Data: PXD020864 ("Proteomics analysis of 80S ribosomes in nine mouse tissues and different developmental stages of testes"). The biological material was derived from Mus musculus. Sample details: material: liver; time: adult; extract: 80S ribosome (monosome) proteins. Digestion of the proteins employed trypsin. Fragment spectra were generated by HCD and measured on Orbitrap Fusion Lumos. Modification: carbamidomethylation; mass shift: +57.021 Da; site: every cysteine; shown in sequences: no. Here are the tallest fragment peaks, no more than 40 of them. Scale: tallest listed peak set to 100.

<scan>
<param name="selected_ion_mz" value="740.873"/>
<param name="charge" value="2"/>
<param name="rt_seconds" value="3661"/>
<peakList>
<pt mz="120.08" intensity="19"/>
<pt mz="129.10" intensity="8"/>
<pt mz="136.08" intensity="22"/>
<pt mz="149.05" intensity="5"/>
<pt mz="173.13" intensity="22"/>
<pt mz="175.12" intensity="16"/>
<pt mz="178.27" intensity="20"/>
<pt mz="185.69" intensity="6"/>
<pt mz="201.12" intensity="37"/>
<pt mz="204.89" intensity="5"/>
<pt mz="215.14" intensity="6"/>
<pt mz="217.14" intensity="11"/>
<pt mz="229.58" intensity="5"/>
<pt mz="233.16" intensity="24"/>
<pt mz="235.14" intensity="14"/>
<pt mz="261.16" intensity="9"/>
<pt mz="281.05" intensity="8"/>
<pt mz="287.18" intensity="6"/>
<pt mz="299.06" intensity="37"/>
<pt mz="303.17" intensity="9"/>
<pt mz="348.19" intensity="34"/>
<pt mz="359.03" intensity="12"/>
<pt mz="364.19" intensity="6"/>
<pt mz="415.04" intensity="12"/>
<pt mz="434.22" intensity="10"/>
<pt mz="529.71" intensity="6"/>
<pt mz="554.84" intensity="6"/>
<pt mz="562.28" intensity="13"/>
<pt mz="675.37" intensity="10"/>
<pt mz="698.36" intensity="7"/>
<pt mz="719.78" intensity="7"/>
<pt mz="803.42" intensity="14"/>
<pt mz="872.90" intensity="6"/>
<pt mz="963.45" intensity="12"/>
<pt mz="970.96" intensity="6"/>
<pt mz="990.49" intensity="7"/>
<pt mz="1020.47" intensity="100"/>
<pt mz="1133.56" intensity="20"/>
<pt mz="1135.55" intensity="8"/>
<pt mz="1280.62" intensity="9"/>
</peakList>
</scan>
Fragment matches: {"175.12": "y1 +R", "434.22": "y3 +CV", "562.28": "y4 +Q", "675.37": "y5 +L", "803.42": "y6 +Q", "963.45": "y7 +C", "1020.47": "y8 +G", "1133.56": "y9 +I", "1280.62": "y10 +F", "201.12": "b2 +SI", "348.19": "b3 +F", "173.13": "a2", "233.16": "internal IF-CO", "261.16": "internal IF", "120.08": "imm F"}
Top hit: SIFIGCQLQCVR (confidence 0.99)
Mods: only the fixed ones; Formula: C63H105N19O18S2; Backbone bonds with an ion: 9 of 11; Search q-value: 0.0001; Measured neutral mass: 1479.731 Da; Residues whose order the peaks leave open: S1-I2, C10-V11